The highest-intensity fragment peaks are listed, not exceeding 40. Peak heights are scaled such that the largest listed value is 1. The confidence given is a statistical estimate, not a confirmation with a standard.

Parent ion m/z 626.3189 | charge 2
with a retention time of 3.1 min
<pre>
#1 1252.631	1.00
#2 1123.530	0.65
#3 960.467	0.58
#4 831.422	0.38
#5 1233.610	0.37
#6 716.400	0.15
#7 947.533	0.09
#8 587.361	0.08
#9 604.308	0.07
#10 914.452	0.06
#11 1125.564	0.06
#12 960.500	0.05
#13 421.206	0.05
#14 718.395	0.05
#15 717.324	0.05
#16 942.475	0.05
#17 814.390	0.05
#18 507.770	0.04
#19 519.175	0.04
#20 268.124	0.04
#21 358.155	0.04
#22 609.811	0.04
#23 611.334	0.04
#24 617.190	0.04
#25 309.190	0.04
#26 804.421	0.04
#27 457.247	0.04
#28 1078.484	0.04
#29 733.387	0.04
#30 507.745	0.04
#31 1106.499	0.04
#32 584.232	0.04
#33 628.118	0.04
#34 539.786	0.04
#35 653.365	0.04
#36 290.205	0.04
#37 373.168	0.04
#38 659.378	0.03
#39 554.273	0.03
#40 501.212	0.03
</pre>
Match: KYEDEINK[Carbamidomethyl]R, probability 0.70
Measured neutral mass: 1250.623 Da
Ion assignments:
| m/z | ion |
|---|---|
| 358.16 | int(DEI) |
| 421.21 | b3 |
| 457.25 | y3-17 |
| 587.36 | y4 |
| 716.40 | y5 |
| 831.42 | y6 |
| 960.47 | y7 |
| 1106.50 | y8-17 |
| 1123.53 | y8 |

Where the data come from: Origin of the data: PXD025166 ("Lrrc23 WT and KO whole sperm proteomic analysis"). organism=Mus musculus. Sample conditions: material: sperm; genotype: Lrrc23 knockout; extract: urea lysate, trypsin digest. Proteins were subjected to digestion with trypsin. The instrument in this experiment was timsTOF Pro.